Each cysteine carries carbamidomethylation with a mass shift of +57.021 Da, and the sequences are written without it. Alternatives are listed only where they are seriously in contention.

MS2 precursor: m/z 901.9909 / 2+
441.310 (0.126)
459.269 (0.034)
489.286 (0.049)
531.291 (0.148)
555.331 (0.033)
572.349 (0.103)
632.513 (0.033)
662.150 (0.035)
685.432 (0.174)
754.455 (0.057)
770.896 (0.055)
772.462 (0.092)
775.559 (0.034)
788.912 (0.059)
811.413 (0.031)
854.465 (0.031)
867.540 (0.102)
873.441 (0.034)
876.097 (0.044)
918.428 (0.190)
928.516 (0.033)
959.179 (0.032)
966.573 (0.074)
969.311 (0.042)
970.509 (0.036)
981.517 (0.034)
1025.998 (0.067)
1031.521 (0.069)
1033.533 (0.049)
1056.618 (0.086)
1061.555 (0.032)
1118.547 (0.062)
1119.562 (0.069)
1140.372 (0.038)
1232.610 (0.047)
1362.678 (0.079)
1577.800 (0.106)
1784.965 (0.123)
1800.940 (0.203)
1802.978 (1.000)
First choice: LLK[hydroxyisobutyryl]MLSLGNSEPWTK - fairly high
Elemental formula: C82H135N19O24S
Calculated mass: 1801.9648 Da
Precursor mass error: +1.4 ppm
Backbone bonds with an ion: 8 of 14
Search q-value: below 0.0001
Protein: Angiotensin-converting enzyme 2 (Ace2, Q8R0I0)
Residues: 554-568
Stretches of unproven order: G8-N9, S10-E11, P12-K15
Peaks accounted for: precursor at 1802.978, y8 at 918.428, b5 at 685.432, y4 at 531.291, b3 at 441.310, b4 at 572.349, b7-H2O at 867.540, b6 at 772.462, b9 at 1056.618, y12 at 1362.678, y9 at 1031.521, y10 at 1118.547, y13++ at 788.912, b6-H2O at 754.455, b4-NH3 at 555.331

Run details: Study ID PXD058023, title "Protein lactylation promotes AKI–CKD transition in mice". The sample was obtained from Mus musculus. Digestion enzyme: trypsin. The instrument used was timsTOF Pro. Multiply charged fragments may be listed at their singly charged m/z, since the data were charge-deconvoluted.